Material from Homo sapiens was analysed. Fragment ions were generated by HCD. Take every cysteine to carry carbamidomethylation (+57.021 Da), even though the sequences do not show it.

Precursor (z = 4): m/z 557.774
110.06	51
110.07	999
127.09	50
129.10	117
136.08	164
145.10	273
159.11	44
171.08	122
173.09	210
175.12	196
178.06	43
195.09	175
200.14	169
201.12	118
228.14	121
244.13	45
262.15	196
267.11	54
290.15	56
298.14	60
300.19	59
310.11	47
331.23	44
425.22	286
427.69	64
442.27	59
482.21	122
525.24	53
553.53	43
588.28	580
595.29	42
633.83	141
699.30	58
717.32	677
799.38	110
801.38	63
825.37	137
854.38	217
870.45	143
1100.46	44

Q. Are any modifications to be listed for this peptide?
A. No, none.

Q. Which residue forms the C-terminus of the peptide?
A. It is arginine (R).

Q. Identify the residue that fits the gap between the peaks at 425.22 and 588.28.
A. Gap of 163.06 observed, consistent with residue mass 163.06 for tyrosine (Y).

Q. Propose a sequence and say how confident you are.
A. ATGHDITEHSVLIHEYYSR (99%)

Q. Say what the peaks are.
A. 110.07 (H immonium) | 717.32 (y5) | 588.28 (y4) | 425.22 (y3) | 145.10 (a2) | 854.38 (y6) | 173.09 (b2) | 175.12 (y1) | 262.15 (y2) | 195.09 (GH internal) | 136.08 (Y immonium) | 633.83 (y10(2+)) | 825.37 (b8) | 427.69 (y6(2+)) | 300.19 (SVL internal) | 267.11 (EH internal) | 525.24 (b10(2+)) | 310.11 (GHD internal) | 595.29 (b6)

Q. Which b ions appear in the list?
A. b2, b6, b8 and b10.

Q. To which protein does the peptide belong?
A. Eukaryotic translation initiation factor 3 subunit F (EIF3F, O00303), residues 174 to 192.